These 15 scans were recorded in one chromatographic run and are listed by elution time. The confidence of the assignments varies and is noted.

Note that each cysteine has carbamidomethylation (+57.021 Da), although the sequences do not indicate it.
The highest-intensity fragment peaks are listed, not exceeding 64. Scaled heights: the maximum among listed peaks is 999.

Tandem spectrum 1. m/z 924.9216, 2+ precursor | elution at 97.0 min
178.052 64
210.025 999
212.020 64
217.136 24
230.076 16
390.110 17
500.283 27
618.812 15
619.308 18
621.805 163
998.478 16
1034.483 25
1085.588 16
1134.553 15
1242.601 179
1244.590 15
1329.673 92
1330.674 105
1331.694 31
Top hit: NDCQPVVEQNYPEVR at M+2 (prob. 0.85) / something else (prob. 0.15)
Monoisotopic mass: 1845.8316 Da
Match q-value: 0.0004
Taxon: Pseudomonas putida
Precursor neutral mass: 1847.829 Da (M+2 peak)
Stretches of unproven order: N1-D2, P5-V7, E8-Y11, P12-R15
Fragment matches: {"500.283": "y4", "1034.483": "y8", "1329.673": "y11", "230.076": "b2", "390.110": "b3", "1330.674": "y11 isotope"}

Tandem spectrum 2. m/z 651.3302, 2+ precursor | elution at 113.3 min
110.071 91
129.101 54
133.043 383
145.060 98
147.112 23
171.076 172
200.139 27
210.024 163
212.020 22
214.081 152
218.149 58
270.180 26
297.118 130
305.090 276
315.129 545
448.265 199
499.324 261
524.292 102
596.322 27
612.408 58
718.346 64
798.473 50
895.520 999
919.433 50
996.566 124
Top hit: SGCTPADLPALAK at M+1 (prob. 0.99)
Monoisotopic mass: 1299.6493 Da
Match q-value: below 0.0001
Taxon: Pseudomonas putida
Precursor neutral mass: 1300.646 Da (M+1 peak)
Stretches of unproven order: S1-G2, A6-D7, P9-L11
Fragment matches: {"147.112": "y1", "218.149": "y2", "499.324": "y5", "612.408": "y6", "798.473": "y8", "895.520": "y9", "448.265": "y9^2+", "996.566": "y10", "145.060": "b2", "305.090": "b3", "129.101": "y1-H2O", "200.139": "y2-H2O", "133.043": "immonium C(cam)"}

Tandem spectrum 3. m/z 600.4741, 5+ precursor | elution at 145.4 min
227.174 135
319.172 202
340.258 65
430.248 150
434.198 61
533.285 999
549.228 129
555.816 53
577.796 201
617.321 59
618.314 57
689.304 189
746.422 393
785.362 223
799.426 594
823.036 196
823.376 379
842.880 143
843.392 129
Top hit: ESGASVFAYHVHDPERYGVAEFDDSGR at M+1 (prob. 0.60) / something else (prob. 0.40)
Precursor neutral mass: 2997.334 Da (M+1 peak)
Fragment matches: {"319.172": "y3", "434.198": "y4", "549.228": "y5", "823.036": "y21^3+", "823.376": "y21^3+ isotope"}

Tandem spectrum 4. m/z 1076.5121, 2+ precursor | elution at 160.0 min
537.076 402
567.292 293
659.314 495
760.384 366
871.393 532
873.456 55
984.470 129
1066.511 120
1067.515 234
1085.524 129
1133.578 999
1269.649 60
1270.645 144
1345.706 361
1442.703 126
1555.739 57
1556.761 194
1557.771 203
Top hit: VQTEHNGDALTLPDYFSSR at M+2 (prob. 0.90)
Monoisotopic mass: 2149.0076 Da
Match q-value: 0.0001
Taxon: Pseudomonas putida
Precursor neutral mass: 2151.010 Da (M+2 peak)
Stretches of unproven order: V1-H5, N6-D8, A9-L10, P13-D14, Y15-R19
Fragment matches: {"659.314": "y5", "871.393": "y7", "984.470": "y8", "1085.524": "y9", "1269.649": "y11", "1555.739": "y14", "1067.515": "y9-H2O", "1066.511": "precursor-H2O^2+", "1270.645": "y11 isotope"}

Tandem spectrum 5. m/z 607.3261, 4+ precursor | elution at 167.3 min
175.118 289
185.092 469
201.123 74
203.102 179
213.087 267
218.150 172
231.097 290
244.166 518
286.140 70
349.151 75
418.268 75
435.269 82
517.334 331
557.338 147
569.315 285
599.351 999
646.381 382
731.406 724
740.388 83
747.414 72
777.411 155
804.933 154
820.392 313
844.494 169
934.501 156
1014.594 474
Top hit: QTVHNLQLKQELTN(deam)MEVSLAK at M+1 (prob. 0.30) / QTVHNLQLKQELTNMEVSLAK at M+2 (prob. 0.25) / QTVHN(deam)LQLKQELTNMEVSLAK at M+1 (prob. 0.15) / QTVHNLQLKQ(deam)ELTNMEVSLAK at M+1 (prob. 0.10) / something else (prob. 0.20)
Deamidation and a 13C precursor both add about 1 Da.
Precursor neutral mass: 2425.275 Da (M+1 peak)
Fragment matches, assuming the first: {"218.150": "y2", "418.268": "y4", "517.334": "y5", "646.381": "y6", "777.411": "y7", "934.501": "b8", "201.123": "y2-NH3", "213.087": "b2-NH3"}

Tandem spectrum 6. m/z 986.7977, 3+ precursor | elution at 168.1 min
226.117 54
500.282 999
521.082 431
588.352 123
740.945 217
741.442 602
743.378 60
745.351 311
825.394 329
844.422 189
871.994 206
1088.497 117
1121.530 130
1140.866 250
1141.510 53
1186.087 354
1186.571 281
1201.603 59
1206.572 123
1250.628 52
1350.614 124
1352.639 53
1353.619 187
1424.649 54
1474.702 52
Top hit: LANSHPAYAYLSYGVNDGGYTGWPAGQK at M+1 (prob. 0.65) / LANAHPSYAYLSYGVNDGGYTGWPAGQK at M+1 (prob. 0.25)
The evidence is split between these peptides.
Precursor neutral mass: 2957.371 Da (M+1 peak)
Fragment matches, assuming the first: {"500.282": "y5", "743.378": "y7", "844.422": "y8", "1121.530": "y11", "1350.614": "y13", "1088.497": "b10", "1201.603": "b11", "745.351": "y15-NH3^2+", "226.117": "int. PAG"}

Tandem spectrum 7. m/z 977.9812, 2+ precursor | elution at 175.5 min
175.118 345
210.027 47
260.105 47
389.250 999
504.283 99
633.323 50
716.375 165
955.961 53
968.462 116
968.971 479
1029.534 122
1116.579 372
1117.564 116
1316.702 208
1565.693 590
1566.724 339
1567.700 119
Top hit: STLQNSLERYEEDLTR at M+1 (prob. 0.90)
Monoisotopic mass: 1952.9439 Da
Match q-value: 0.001
Taxon: Pseudomonas putida
Precursor neutral mass: 1953.948 Da (M+1 peak)
Stretches of unproven order: S1-R9, Y10-E11, L14-T15
Fragment matches: {"175.118": "y1", "389.250": "y3", "504.283": "y4", "633.323": "y5", "1029.534": "b9", "1565.693": "b13", "968.462": "precursor-H2O^2+", "968.971": "precursor-NH3^2+"}

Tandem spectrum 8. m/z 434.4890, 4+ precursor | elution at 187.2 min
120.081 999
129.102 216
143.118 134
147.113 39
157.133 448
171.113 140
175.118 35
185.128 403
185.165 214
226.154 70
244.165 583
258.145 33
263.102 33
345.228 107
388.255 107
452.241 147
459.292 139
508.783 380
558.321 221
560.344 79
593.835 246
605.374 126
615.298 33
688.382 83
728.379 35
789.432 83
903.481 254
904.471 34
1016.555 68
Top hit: IKDEELVEAFTALQK at M+1 (prob. 0.75) / LKDEELVEAFTALQK at M+1 (prob. 0.15)
The sequence fits with Ile and with Leu.
Precursor neutral mass: 1733.927 Da (M+1 peak)
Fragment matches, assuming the first: {"147.113": "y1", "388.255": "y3", "459.292": "y4", "560.344": "y5", "615.298": "b5", "728.379": "b6", "129.102": "y1-H2O", "258.145": "y2-NH3", "120.081": "immonium F"}

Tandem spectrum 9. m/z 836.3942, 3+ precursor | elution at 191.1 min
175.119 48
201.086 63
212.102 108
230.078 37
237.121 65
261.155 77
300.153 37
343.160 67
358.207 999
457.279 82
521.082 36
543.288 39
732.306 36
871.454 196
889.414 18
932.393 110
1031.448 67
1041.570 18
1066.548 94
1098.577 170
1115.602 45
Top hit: EAVASGCWAVASSMGGIGEDIVPNK at M+2 (prob. 0.90)
Monoisotopic mass: 2504.1676 Da
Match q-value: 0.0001
Taxon: Pseudomonas putida
Precursor neutral mass: 2506.161 Da (M+2 peak)
Stretches of unproven order: E1-A2, A4-A9, A11-M14, G16-I17, G18-I21, N24-K25
Fragment matches: {"261.155": "y2", "358.207": "y3", "457.279": "y4", "871.454": "y8", "1041.570": "y10", "1098.577": "y11", "201.086": "b2", "300.153": "b3", "932.393": "b9", "1031.448": "b10", "212.102": "int. PN"}

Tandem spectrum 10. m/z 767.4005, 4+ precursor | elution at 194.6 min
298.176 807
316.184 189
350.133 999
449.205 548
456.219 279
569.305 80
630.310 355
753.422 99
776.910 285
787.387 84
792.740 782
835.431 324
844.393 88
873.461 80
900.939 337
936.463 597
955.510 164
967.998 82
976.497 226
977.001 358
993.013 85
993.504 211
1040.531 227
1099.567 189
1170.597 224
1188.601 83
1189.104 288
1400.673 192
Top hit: SDFVIKPAQGAGGDGILVIADRFEDRYR at M+1 (prob. 0.90)
Monoisotopic mass: 3064.5730 Da
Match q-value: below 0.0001
Taxon: Pseudomonas putida
Precursor neutral mass: 3065.573 Da (M+1 peak)
Stretches of unproven order: D2-F3, P7-Q9, G10-A11, G12-G15, L17-A20, D21-R28
Fragment matches: {"776.910": "y12^2+", "976.497": "y17^2+", "1040.531": "y19^2+", "1188.601": "y22^2+", "792.740": "y22^3+", "835.431": "y23^3+", "993.504": "y27^3+", "350.133": "b3", "449.205": "b4", "1400.673": "b15", "955.510": "b20^2+", "967.998": "y17-NH3^2+", "977.001": "y17^2+ isotope", "1189.104": "y22^2+ isotope"}

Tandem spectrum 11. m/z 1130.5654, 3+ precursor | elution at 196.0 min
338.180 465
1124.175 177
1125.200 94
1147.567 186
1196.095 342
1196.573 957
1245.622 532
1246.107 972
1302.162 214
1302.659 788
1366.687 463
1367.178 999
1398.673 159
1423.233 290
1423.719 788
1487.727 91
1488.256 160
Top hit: VEGQQLELVNTALTNSDGRVDAPLLQGDDYR at M+3 (prob. 0.30) / VEGQQLELVNTALTN(deam)SDGRVDAPLLQGDDYR at M+2 (prob. 0.15) / VEGQQLELVN(deam)TALTNSDGRVDAPLLQGDDYR at M+2 (prob. 0.10) / something else (prob. 0.45)
Deamidation and a 13C precursor both add about 1 Da.
Precursor neutral mass: 3388.674 Da (M+3 peak)
Fragment matches, assuming the first: {"338.180": "y2", "1147.567": "y10", "1196.095": "y22^2+", "1245.622": "y23^2+", "1302.162": "y24^2+", "1366.687": "y25^2+", "1423.233": "y26^2+", "1302.659": "y24^2+ isotope", "1367.178": "y25^2+ isotope"}

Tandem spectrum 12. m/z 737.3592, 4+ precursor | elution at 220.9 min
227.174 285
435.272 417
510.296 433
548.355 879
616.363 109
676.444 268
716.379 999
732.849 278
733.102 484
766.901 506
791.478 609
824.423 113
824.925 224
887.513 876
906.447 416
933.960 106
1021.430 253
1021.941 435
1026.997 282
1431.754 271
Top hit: SGQCNHGRPTWTQMGLDDLDKLFLR at M+1 (prob. 0.90)
Monoisotopic mass: 2944.4072 Da
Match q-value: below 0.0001
Taxon: Pseudomonas putida
Precursor neutral mass: 2945.408 Da (M+1 peak)
Stretches of unproven order: S1-D17, F23-R25
Fragment matches: {"435.272": "y3", "548.355": "y4", "676.444": "y5", "791.478": "y6", "510.296": "y8^2+", "1021.430": "b18^2+", "824.423": "y14-NH3^2+", "732.849": "precursor-NH3^4+", "733.102": "precursor-NH3^4+ isotope", "824.925": "y14-NH3^2+ isotope"}

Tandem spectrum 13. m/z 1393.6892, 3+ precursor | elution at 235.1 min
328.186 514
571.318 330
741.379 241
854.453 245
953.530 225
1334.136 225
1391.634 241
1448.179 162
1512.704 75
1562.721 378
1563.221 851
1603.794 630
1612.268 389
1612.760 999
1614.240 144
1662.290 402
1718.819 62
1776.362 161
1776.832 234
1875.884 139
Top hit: LVDVAQDLVVTEIDCGTDQ(deam)GLVMTPHIEGGDVVEPLGER at M+2 (prob. 0.90)
Monoisotopic mass: 4176.0243 Da
Taxon: Pseudomonas putida
Precursor neutral mass: 4178.046 Da (M+2 peak)
Stretches of unproven order: L1-D3, A5-Q6, C15-T24, P25-E34, P35-R39
Fragment matches: {"571.318": "y5", "1603.794": "y15", "1334.136": "y25^2+", "1391.634": "y26^2+", "1448.179": "y27^2+", "1512.704": "y28^2+", "1563.221": "y29^2+", "1612.760": "y30^2+", "1662.290": "y31^2+", "1718.819": "y32^2+", "1776.362": "y33^2+", "1875.884": "y35^2+", "328.186": "b3", "741.379": "b7", "854.453": "b8", "953.530": "b9"}

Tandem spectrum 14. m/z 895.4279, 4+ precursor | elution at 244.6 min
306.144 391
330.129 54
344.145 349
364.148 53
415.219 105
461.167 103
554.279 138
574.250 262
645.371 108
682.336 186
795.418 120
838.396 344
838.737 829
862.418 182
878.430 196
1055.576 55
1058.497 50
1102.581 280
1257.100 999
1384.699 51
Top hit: IDDVMISFAAPGGSVGPH(ox)FDNYDVFLLQGHGQR at M+3 (prob. 0.30) / IDDVM(ox)ISFAAPGGSVGPHFDN(deam)YDVFLLQGHGQR at M+2 (prob. 0.25) / IDDVMISFAAP(ox)GGSVGPHFDNYDVFLLQGHGQR at M+3 (prob. 0.20) / IDDVMISFAAPGGSVGP(ox)HFDNYDVFLLQGHGQR at M+3 (prob. 0.10) / something else (prob. 0.15)
Precursor neutral mass: 3577.682 Da (M+3 peak)
Fragment matches, assuming the first: {"554.279": "y5", "682.336": "y6", "795.418": "y7", "1055.576": "y9", "1058.497": "y18^2+", "1257.100": "y23^2+", "838.396": "y23^3+", "344.145": "b3", "574.250": "b5", "306.144": "int. SFA", "330.129": "int. DDV", "461.167": "int. DDVM", "838.737": "y23^3+ isotope"}

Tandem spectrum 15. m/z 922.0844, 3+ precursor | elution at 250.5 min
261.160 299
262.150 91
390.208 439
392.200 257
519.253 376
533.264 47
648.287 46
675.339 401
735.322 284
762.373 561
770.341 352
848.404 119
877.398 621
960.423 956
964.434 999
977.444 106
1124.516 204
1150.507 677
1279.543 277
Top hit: LFMM(ox)FASPPDMSLEWSDSGVEGASR at M+1 (prob. 0.75) / LFM(ox)MFASPPDMSLEWSDSGVEGASR at M+1 (prob. 0.05) / LFMMFASPPDM(ox)SLEWSDSGVEGASR at M+1 (prob. 0.05)
Positional isomers that this scan does not fully resolve.
Taxon: Pseudomonas putida
Precursor neutral mass: 2763.231 Da (M+1 peak)
Fragment matches, assuming the first: {"262.150": "y2", "390.208": "y4", "519.253": "y5", "675.339": "y7", "762.373": "y8", "877.398": "y9", "964.434": "y10", "1150.507": "y11", "1279.543": "y12", "960.423": "y18^2+", "261.160": "b2", "392.200": "b3"}

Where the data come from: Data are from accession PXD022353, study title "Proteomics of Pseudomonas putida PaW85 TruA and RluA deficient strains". Sample organism: Pseudomonas putida KT2440. The sample: strain: PaW85 (KT2440 isogenic); material: whole cells; genotype: rluA deletion; medium: M9 glucose + casamino acids; time: mid-log phase. Proteins were cut into peptides with trypsin. Note that the instrument was LTQ Orbitrap XL.